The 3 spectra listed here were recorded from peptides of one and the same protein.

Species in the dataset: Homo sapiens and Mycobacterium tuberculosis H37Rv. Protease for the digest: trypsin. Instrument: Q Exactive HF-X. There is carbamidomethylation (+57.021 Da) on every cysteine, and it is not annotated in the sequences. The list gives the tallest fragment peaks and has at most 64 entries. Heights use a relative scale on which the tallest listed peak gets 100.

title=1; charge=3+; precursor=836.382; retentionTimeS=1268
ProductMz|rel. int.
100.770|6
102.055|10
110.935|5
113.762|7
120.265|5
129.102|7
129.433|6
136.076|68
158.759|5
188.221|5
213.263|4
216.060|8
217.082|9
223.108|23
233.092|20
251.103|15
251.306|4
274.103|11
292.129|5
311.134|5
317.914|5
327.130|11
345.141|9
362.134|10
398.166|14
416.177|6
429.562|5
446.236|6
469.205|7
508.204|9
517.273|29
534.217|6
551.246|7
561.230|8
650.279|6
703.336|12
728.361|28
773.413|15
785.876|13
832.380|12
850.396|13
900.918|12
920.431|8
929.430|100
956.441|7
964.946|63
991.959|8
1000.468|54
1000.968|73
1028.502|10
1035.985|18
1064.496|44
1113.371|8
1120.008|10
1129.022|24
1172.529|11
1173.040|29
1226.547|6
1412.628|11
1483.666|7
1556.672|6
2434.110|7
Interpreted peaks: 446.236 is y5 | 517.273 is y6 +A | 703.336 is y8 +AD | 832.380 is y9 +E | 1028.502 is y11 +PV | 728.361 is y15^2 | 785.876 is y16^2 +D | 850.396 is y17^2 +E | 900.918 is y18^2 +T | 929.430 is y19^2 +G | 964.946 is y20^2 +A | 1000.468 is y21^2 +A | 1035.985 is y22^2 +A | 1064.496 is y23^2 +G | 1129.022 is y24^2 +E | 1172.529 is y25^2 +S | 251.103 is b2 +YS | 508.204 is b5 +EGA | 650.279 is b7 +AA | 129.102 is y1-H2O | 920.431 is y19-H2O^2 | 956.441 is y20-NH3^2 | 991.959 is y21-NH3^2 | 1120.008 is y24-H2O^2 | 233.092 is b2-H2O | 362.134 is b3-H2O | 561.230 is b6-H2O | 223.108 is a2 | 217.082 is int SE | 274.103 is int SEG | 345.141 is int SEGA | 102.055 is immonium E | 136.076 is immonium Y | 1000.968 is y21^2 iso1 | 1173.040 is y25^2 iso1
Proposed peptide: YSEGAAAGTEDAERAPVEADAGGGQK 99%

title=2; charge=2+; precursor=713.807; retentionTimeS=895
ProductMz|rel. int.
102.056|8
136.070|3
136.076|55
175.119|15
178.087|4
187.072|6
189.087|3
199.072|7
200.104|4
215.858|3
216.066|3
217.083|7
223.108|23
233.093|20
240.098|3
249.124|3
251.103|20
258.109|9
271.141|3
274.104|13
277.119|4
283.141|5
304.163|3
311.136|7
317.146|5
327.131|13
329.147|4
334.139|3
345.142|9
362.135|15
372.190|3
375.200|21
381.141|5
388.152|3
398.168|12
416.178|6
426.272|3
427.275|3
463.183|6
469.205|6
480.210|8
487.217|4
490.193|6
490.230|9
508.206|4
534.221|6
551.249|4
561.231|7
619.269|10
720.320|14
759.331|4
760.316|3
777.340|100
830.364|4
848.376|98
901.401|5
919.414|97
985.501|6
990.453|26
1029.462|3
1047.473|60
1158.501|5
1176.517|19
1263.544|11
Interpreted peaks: 175.119 is y1 +R | 304.163 is y2 +E | 375.200 is y3 +A | 490.230 is y4 +D | 619.269 is y5 +E | 720.320 is y6 +T | 777.340 is y7 +G | 848.376 is y8 +A | 919.414 is y9 +A | 990.453 is y10 +A | 1047.473 is y11 +G | 1176.517 is y12 +E | 1263.544 is y13 +S | 251.103 is b2 +YS | 508.206 is b5 +EGA | 759.331 is y7-H2O | 760.316 is y7-NH3 | 830.364 is y8-H2O | 416.178 is y8-NH3^2 | 901.401 is y9-H2O | 487.217 is y10-NH3^2 | 1029.462 is y11-H2O | 1158.501 is y12-H2O | 233.093 is b2-H2O | 362.135 is b3-H2O | 490.193 is b5-H2O | 561.231 is b6-H2O | 223.108 is a2 | 480.210 is a5 | 187.072 is int EG | 189.087 is int SE-CO | 199.072 is int SE-H2O | 200.104 is int GAA | 217.083 is int SE | 240.098 is int EGA-H2O | 258.109 is int EGA | 271.141 is int GAAA | 274.104 is int SEG | 329.147 is int EGAA | 345.142 is int SEGA | 102.056 is immonium E | 136.076 is immonium Y
Proposed peptide: YSEGAAAGTEDAER 99%

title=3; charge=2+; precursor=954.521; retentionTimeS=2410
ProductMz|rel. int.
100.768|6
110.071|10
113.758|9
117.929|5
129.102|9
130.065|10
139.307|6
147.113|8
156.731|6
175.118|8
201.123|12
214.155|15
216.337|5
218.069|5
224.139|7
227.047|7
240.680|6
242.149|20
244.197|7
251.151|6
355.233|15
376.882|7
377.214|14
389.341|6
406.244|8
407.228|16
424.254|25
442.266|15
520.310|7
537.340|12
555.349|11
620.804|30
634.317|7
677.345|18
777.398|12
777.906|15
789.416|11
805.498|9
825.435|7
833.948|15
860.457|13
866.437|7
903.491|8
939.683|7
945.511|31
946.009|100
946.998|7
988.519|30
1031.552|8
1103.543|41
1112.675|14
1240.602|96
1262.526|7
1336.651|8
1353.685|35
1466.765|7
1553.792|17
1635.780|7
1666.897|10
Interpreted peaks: 175.118 is y1 +R | 377.214 is y3 +TT | 789.416 is y7 | 860.457 is y8 +A | 988.519 is y9 +Q | 1103.543 is y10 +D | 1240.602 is y11 +H | 620.804 is y11^2 | 1353.685 is y12 +I | 677.345 is y12^2 | 1466.765 is y13 +L | 1553.792 is y14 +S | 777.398 is y14^2 | 1666.897 is y15 +I | 833.948 is y15^2 | 242.149 is b2 +QL | 355.233 is b3 +I | 442.266 is b4 +S | 555.349 is b5 +L | 805.498 is b7 +IH | 1336.651 is y12-NH3 | 825.435 is y15-NH3^2 | 224.139 is b2-H2O | 424.254 is b4-H2O | 537.340 is b5-H2O | 903.491 is b8-NH3 | 1031.552 is b9-NH3 | 214.155 is a2 | 945.511 is prec-H2O^2 | 946.009 is prec-NH3^2 | 201.123 is int IS | 251.151 is int IH | 110.071 is immonium H | 777.906 is y14^2 iso1
Proposed peptide: QLISLIHDQANAVQTTR 99%

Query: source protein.
ESX-1 secretion-associated protein EspA (espA, P9WJE1, Mycobacterium tuberculosis).

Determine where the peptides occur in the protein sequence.
QLISLIHDQANAVQTTR (83-99), YSEGAAAGTEDAER (360-373), YSEGAAAGTEDAERAPVEADAGGGQK (360-385).

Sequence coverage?
The peptides include 43 of the 392 residues of the protein (11%).